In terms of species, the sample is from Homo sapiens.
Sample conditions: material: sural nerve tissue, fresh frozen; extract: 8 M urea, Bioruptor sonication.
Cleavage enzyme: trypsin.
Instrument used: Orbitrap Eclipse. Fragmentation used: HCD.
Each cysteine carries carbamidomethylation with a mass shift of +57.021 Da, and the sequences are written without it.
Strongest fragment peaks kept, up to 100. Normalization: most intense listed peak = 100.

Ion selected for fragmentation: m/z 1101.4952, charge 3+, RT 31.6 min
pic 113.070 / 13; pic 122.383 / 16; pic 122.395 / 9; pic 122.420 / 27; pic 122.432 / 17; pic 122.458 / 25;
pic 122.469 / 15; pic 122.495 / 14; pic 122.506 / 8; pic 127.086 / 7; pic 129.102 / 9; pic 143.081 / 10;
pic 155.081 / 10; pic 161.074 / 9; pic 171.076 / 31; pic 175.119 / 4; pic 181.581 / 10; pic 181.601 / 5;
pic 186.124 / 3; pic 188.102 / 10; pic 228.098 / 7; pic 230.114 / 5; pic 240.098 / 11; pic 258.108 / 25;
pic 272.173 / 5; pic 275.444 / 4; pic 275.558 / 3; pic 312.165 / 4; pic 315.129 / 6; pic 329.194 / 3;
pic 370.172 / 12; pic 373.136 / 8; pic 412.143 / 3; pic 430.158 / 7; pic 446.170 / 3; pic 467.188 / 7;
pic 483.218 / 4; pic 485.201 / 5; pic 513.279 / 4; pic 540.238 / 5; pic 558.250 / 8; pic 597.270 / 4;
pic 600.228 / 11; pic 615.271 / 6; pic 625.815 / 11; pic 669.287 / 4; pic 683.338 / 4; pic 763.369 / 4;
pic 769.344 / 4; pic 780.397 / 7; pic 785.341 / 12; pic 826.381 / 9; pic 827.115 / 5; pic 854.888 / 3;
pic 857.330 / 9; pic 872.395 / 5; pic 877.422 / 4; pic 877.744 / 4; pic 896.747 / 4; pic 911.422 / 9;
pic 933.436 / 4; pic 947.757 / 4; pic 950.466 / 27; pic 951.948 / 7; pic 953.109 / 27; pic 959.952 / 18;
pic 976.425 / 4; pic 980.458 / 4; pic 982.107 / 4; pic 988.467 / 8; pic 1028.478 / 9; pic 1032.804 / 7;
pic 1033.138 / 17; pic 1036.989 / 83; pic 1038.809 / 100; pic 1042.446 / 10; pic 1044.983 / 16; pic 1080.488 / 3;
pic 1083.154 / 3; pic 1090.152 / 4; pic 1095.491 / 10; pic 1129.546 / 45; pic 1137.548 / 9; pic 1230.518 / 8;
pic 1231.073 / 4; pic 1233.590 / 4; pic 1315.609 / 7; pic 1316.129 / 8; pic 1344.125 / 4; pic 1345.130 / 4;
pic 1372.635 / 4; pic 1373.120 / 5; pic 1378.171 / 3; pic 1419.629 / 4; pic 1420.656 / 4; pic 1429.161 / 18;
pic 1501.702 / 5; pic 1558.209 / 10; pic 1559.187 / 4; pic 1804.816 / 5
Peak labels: 161.07 a2, 175.12 y1, 228.10 int(P(ox)GG), 240.10 int(P(ox)GS-H2O), 258.11 int(P(ox)GS), 272.17 y2, 312.17 y3-NH3, 315.13 int(QGE), 329.19 y3, 373.14 int(P(ox)GSD), 430.16 int(P(ox)GSDG), 446.17 b5, 483.22 int(PP(ox)GSQ), 485.20 int(P(ox)GSP(ox)GG), 513.28 y5, 540.24 int(PP(ox)GSQG), 558.25 int(P(ox)GSDGK), 625.82 y13^2, 683.34 y7, 763.37 y8-NH3, 780.40 y8, 826.38 y17^2, 911.42 y19^2, 933.44 y10-NH3, 950.47 y10, 959.95 y20^2, 988.47 y21^2, 1028.48 y22-NH3^2, 1036.99 y22^2, 1038.81 y34^3, 1095.49 precursor-H2O^3, 1129.55 y24^2, 1230.52 b14, 1233.59 y13-NH3, 1315.61 y28^2, 1344.13 y29^2, 1372.64 y30^2, 1420.66 y31-NH3^2, 1429.16 y31^2, 1804.82 y19-NH3
Match: GMP(ox)GSP(ox)GGP(ox)GSDGKPGPP(ox)GSQGESGRP(ox)GPP(ox)GPSGPR
Confidence: likely, 65%
Other candidates: GM(ox)PGSP(ox)GGP(ox)GSDGKPGPP(ox)GSQGESGRP(ox)GPP(ox)GPSGPR [unlikely, 5%]
Same sequence; the site is what is uncertain.
Neutral mass: 3301.464 Da